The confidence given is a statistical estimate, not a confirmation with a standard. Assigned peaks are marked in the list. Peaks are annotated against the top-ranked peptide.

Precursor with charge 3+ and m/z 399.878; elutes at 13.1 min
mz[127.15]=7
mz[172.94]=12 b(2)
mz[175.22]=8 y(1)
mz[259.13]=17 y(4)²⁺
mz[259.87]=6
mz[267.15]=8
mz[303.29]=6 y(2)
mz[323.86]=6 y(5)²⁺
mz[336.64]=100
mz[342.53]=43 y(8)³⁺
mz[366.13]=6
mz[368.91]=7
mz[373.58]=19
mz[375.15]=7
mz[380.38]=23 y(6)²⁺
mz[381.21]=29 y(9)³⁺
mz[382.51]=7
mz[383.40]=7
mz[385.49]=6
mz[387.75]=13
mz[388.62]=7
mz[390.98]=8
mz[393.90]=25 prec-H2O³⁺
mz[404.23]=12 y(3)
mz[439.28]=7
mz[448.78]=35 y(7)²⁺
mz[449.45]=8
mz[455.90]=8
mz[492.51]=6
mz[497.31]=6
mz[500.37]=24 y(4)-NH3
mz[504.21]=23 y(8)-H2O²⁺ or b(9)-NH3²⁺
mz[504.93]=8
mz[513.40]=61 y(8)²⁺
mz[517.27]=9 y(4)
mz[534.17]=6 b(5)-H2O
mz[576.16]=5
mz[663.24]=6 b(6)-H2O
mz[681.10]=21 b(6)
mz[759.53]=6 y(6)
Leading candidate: GDEHIELTKR
Estimated confidence: confident, 99%
PTMs: none
Formula: C50H84N16O18
Share of listed intensity explained: 59%
Cleavages seen: 9 of 9
Organism: Trichococcus patagoniensis
Precursor neutral mass: 1196.612 Da
Stretches of unproven order: none

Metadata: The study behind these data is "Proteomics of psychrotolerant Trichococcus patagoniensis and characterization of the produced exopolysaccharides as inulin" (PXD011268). Sample: Trichococcus patagoniensis. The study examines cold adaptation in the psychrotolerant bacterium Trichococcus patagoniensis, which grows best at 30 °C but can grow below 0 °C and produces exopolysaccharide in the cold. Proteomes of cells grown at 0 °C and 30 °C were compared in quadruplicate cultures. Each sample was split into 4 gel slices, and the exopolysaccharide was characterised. Cells lysed by French press; 40 µg protein run briefly on SDS gel, Coomassie stained, reduced and carbamidomethylated, cut into 4 slices, in-gel trypsin digestion; nanoLC–LTQ-Orbitrap XL MS/MS. Sample conditions: strain: DSM 18806T; material: cells; treatment: growth at 30 °C; extract: French press lysate, in-gel tryptic digest; fraction: gel slice c. For digestion, trypsin was used. Fragmentation method: CID. Fragments were measured at unit resolution, so match them within 0.5 m/z.